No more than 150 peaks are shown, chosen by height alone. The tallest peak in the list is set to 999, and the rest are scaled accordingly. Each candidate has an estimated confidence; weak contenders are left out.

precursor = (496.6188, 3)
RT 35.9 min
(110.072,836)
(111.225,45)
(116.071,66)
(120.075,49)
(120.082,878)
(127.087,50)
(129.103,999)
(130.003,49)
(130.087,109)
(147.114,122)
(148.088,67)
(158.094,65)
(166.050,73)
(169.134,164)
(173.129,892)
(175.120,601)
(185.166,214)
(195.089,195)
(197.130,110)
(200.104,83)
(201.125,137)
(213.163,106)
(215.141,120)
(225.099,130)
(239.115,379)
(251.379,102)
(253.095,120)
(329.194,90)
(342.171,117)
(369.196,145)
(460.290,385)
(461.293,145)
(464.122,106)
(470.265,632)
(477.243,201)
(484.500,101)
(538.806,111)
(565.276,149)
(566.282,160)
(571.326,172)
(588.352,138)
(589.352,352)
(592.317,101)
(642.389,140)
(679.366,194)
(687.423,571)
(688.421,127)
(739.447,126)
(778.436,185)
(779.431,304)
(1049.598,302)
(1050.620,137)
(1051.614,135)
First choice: SITHSFKVQTLAR
Probability: 0.99
Next best: -
Modified residues: none; Molecular formula: C66H110N20O19; Calculated monoisotopic mass: 1486.8256 Da; Error: +6.0 ppm; Intensity explained: 47%; Cleavages seen: 5 of 12; Source protein: Phytanoyl-CoA dioxygenase domain-containing protein 1 (PHYHD1, Q5SRE7); Residues: 116-128; Organism: Homo sapiens; Neutral mass: 1486.835 Da; Residues the ladder does not order: S1-I2, T3-K7, T10-A12
Peak identities: 175.120 (y1) | 460.290 (y4) | 588.352 (y5) | 687.423 (y6) | 201.125 (b2) | 158.094 (y1-NH3) | 571.326 (y5-NH3) | 173.129 (a2) | 197.130 (internal IT-H2O) | 215.141 (internal IT) | 225.099 (internal HS) | 239.115 (internal TH) | 110.072 (immonium H) | 120.082 (immonium F) | 461.293 (y4 M+1) | 688.421 (y6 M+1)

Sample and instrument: Sample source (organism): Homo sapiens. enzyme=trypsin. Tandem mass spectra were obtained by HCD.